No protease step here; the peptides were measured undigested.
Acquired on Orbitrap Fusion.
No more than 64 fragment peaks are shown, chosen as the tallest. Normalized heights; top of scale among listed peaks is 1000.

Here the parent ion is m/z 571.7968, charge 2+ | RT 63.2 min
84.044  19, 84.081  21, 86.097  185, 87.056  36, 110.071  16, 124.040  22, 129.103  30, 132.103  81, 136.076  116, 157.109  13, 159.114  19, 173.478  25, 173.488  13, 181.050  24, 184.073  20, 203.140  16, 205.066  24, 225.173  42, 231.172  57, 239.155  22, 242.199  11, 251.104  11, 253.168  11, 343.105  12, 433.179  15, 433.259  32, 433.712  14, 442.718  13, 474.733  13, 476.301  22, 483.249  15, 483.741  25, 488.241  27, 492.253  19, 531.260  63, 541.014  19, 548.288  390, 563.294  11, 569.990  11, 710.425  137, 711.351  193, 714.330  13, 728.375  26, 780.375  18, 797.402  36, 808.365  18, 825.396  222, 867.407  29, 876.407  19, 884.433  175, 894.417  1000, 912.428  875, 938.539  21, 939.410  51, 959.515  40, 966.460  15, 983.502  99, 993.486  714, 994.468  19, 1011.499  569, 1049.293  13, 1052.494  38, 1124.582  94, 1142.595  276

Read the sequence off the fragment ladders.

Neutral precursor mass: 1141.579 Da, from m/z 571.7968 at charge 2+.

The b ladder begins at 1.007 (a proton) and is read from the N-terminus:
b ion 433.259: +432.252 = residues left unassigned
b ion 548.288: +115.029 = D
b ion 711.351: +163.063 = Y
b ion 825.396: +114.045 = N
b ion 912.428: +87.032 = S
b ion 1011.499: +99.071 = V
From the last b ion up to MH+ less water: 113.08 = L/I

Reading, N- to C-terminus: [432.252]DYNSVL (unresolved stretches are given as masses). Mass does not tell L from I, so L stands for either.

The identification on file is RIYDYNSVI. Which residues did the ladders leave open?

RIY weighs 432.249, for the gap of 432.252.
Total: 1141.577 Da calculated, 1141.579 Da from the precursor.

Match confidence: 0.99
Peak labels: Imm-L/I 86.097; Imm-N 87.056; y1 132.103; Imm-Y 136.076; y2 231.172; a2 242.199; b2-NH3 253.168; b3 433.259; b4-NH3 531.260; b4 548.288; b5 711.351; a6 797.402; b6-NH3 808.365; b6 825.396; a7 884.433; b7-H2O 894.417; b7 912.428; a8 983.502; b8-H2O 993.486; b8-NH3 994.468; b8 1011.499; prec 1142.595